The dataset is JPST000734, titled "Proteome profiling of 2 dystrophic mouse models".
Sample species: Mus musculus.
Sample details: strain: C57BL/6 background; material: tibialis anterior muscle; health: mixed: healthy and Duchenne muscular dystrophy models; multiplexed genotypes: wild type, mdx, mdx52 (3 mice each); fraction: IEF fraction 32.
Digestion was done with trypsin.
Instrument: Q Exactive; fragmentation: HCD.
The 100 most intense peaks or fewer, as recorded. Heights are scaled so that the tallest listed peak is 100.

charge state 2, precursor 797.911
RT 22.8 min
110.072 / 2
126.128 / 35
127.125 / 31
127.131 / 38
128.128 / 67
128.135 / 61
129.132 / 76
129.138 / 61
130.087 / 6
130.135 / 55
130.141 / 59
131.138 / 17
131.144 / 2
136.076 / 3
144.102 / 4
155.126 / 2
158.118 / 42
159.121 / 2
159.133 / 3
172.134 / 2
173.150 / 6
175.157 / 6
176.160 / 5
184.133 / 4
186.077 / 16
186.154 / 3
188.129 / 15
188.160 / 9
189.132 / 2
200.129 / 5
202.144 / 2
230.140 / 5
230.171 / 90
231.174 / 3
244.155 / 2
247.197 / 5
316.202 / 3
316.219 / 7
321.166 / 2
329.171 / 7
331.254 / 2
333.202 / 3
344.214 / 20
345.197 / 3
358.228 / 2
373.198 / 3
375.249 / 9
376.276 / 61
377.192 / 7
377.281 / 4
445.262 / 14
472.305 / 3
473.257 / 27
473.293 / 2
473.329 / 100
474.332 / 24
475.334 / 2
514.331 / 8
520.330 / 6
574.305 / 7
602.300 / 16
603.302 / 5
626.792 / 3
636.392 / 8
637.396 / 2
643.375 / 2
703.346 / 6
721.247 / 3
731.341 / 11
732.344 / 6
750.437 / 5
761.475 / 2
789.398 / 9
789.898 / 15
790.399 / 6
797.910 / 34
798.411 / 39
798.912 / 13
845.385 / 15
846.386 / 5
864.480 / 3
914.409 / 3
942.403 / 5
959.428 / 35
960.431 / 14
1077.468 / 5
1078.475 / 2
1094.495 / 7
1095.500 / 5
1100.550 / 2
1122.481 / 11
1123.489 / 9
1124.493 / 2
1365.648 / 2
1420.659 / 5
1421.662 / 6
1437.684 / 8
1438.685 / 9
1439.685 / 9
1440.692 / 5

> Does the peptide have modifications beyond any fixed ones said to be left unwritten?
Modified: yes (a TMT 6/10/11-plex tag on the N-terminus and a TMT 6/10/11-plex tag on K9).

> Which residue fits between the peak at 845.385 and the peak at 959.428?
A residue mass of 114.043, that of asparagine (N), matches the observed gap of 114.043.

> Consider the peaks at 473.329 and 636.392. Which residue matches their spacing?
Between the peaks lies a gap of 163.063, matching tyrosine (Y), for which the residue mass is 163.063.

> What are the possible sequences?
(+229.16)-NEEENNYPK(+229.16), almost certain, 99%

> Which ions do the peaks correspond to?
126.128 is reporter | 127.125 is reporter | 127.131 is reporter | 128.128 is reporter | 128.135 is reporter | 129.132 is reporter | 129.138 is reporter | 130.135 is reporter | 130.141 is reporter | 131.138 is reporter | 131.144 is reporter | 136.076 is imm. Y | 230.171 is tag ion | 231.174 is tag ion 13C | 316.219 is a1 | 344.214 is b1 | 376.276 is y1 | 377.281 is y1 13C | 445.262 is a2 | 473.257 is b2 | 473.329 is y2 | 474.332 is y2 13C | 475.334 is y2 13C2 | 574.305 is a3 | 602.300 is b3 | 603.302 is b3 13C | 636.392 is y3 | 637.396 is y3 13C | 703.346 is a4 | 731.341 is b4 | 732.344 is b4 13C | 750.437 is y4 | 789.398 is p-NH3^2 | 789.898 is p-NH3^2 13C | 790.399 is p-NH3^2 13C2 | 797.910 is p^2 | 798.411 is p^2 13C | 798.912 is p^2 13C2 | 845.385 is b5 | 846.386 is b5 13C | 864.480 is y5 | 942.403 is b6-NH3 | 959.428 is b6 | 960.431 is b6 13C

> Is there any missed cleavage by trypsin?
None.

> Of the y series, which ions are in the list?
y1, y2, y3, y4 and y5.

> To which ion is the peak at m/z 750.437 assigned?
m/z: 750.437 | Ion: y4 | Description: the last 4 residues (NYPK), charge 1+

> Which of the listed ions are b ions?
b1, b2, b3, b4, b5 and b6.